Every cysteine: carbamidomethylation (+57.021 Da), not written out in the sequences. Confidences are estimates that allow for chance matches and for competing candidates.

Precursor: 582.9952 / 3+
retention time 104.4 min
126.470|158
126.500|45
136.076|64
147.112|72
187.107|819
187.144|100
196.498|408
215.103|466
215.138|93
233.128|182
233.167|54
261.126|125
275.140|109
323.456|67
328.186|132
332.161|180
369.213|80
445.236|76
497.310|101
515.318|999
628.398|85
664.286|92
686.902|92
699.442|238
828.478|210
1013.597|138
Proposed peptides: {"DVLFPYALEALPGTLK": 0.90}
Modified residues: none | Elemental formula: C84H131N17O23 | Theoretical neutral mass: 1745.9604 Da | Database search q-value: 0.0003 | Species: Sordaria macrospora | Order taken from the database: D1-V2, F4-L8, P12-L15
Peak assignments: 136.076 [immonium Y], 147.112 [y1], 187.107 [a2], 187.144 [int(TL-CO)], 215.103 [b2], 215.138 [int(TL)], 328.186 [b3], 332.161 [int(PYA)], 369.213 [int(LPGT)], 497.310 [y5-H2O], 515.318 [y5], 628.398 [y6], 699.442 [y7], 828.478 [y8]

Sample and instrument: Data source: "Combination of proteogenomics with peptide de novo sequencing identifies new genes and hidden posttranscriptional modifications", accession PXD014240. Taxonomy: Sordaria macrospora. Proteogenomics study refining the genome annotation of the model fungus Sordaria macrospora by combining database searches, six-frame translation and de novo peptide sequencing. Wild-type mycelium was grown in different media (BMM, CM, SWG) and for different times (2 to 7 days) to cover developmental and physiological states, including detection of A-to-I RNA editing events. Sample details: strain: R19027 (wild type); genotype: wild type; genome: PRJNA391581; material: mycelium; time: 7 days; medium: BMM liquid medium; method: trypsin digestion, pH 8. Protease for the digest: trypsin.